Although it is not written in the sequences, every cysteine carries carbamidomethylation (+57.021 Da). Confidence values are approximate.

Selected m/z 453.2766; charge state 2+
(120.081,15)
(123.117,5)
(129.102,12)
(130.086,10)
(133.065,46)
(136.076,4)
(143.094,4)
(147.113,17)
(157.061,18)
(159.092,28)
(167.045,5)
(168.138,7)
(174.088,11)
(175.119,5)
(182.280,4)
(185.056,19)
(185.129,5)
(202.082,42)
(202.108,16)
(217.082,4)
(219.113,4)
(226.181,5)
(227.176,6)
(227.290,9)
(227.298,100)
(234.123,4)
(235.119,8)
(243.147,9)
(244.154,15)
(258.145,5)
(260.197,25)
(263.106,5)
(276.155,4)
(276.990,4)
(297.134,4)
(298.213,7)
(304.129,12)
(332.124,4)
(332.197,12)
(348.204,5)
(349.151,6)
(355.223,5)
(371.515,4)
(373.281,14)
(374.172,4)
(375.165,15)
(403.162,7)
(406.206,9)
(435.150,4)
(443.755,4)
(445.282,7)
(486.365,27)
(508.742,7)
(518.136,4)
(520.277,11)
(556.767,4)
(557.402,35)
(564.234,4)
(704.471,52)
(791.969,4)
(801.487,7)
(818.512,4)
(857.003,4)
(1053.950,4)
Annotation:
- y1, 147.113
- y2, 260.197
- y3, 373.281
- y4, 486.365
- y5, 557.402
- y6, 704.471
- y7, 818.512
- b2, 202.082
- b3, 349.151
- y1-H2O, 129.102
- y1-NH3, 130.086
- y7-NH3, 801.487
- b2-NH3, 185.056
- b3-NH3, 332.124
- b4-NH3, 403.162
- a2, 174.088
- ALL internal, 298.213
- FAL internal, 332.197
- FALL internal, 445.282
- F immonium, 120.081
Peptide: SNFALLLK 99%
Error: +0.5 ppm; From protein: Cytochrome P450 20A1 (CYP20A1, Q6UW02); Organism: Homo sapiens; Measured neutral mass: 904.539 Da

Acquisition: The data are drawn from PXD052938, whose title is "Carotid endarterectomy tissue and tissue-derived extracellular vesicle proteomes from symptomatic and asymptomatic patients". The biological material was derived from Homo sapiens. Carotid endarterectomy specimens from symptomatic and asymptomatic patients were dissected into the maximally diseased plaque zone and adjacent marginal zones. Extracellular vesicles were isolated from each region and profiled by label-free proteomics alongside a subset of intact tissues. The aim is to see how the plaque vesicle proteome differs by symptom status and tissue region. Cleavage enzyme: trypsin. Acquisition details: instrument Orbitrap Exploris 480, fragmentation HCD.